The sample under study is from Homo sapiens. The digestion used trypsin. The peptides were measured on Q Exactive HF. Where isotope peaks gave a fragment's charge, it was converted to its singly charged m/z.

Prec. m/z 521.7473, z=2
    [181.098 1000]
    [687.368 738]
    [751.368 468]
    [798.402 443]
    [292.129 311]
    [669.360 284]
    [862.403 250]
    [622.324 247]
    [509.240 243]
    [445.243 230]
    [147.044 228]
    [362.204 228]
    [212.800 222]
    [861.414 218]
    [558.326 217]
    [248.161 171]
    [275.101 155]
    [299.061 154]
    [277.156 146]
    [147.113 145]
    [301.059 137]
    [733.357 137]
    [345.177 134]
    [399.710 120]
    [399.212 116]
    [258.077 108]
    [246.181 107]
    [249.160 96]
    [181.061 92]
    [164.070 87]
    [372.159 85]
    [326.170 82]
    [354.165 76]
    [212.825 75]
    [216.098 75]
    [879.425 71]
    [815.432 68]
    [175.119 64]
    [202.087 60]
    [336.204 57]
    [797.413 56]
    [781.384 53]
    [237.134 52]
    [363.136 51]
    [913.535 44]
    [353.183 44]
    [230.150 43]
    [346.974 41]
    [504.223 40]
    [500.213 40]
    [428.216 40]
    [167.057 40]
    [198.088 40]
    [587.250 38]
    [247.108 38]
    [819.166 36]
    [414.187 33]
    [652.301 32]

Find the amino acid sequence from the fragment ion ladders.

The precursor is at m/z 521.7473, its charge is 2+, and its neutral mass is 1041.480 Da.

y series, C-terminal end first, starting from the mass of water plus a proton (19.018):
y1 147.113: +128.095 = K
y2 248.161: +101.048 = T
y3 362.204: +114.043 = N
y4 509.240: +147.036 = M(+15.99)
y5 622.324: +113.084 = L/I
y6 751.368: +129.044 = E
y7 879.425: +128.057 = Q
Spacing between the final y ion and MH+: 163.06 = Y

The peptide comes out as YQELM(ox)NTK, calculated mass 1041.480 Da. These steps cannot tell L from I.

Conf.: high, 99%
Peaks accounted for:
y1 147.113
y2-18 230.150
y2 248.161
b2-17 275.101
b2 292.129
y3-17 345.177
y3 362.204
M(ox)NT internal 363.136
y4-64 445.243
y4 509.240
y5-64 558.326
y5 622.324
y6-64 687.368
y6-18 733.357
y6 751.368
y7-64 815.432
y7-18 861.414
y7-17 862.403
y7 879.425